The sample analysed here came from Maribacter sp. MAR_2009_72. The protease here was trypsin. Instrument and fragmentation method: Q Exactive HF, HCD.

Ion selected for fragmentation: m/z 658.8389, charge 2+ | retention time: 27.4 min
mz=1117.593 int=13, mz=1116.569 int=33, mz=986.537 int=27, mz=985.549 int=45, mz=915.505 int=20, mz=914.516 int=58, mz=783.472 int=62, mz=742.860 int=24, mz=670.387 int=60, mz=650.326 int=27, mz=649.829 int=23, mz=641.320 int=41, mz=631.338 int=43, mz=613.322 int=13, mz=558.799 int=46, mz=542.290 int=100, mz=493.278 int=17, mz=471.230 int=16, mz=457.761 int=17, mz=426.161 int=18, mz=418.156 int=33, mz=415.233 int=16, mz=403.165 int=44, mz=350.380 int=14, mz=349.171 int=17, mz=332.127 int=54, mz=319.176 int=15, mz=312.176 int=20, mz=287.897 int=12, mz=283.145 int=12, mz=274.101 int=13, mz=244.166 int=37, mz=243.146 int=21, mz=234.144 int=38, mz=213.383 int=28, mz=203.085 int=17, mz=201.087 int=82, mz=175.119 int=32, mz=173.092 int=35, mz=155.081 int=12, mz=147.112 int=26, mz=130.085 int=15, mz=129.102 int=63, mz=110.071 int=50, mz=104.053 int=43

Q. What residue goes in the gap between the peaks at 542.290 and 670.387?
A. The spacing of 128.097 matches lysine (K), whose residue mass is 128.095.

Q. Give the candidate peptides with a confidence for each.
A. AEMAMLKPNSPK
Estimated confidence: confident, 99%
Lower-ranked matches: -

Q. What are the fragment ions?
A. Imm-M (104.053); y1-H2O+ (129.102); y1-NH3+ (130.085); y1+ (147.112); a2+ (173.092); b2+ (201.087); internal MA (203.085); y2+ (244.166); b3+ (332.127); b4+ (403.165); y8++ (457.761); y9++ (493.278); y5+ (542.290); y10++ (558.799); prec-H2O++ (649.829); prec-NH3++ (650.326); y6+ (670.387); y7+ (783.472); y8+ (914.516); y9+ (985.549)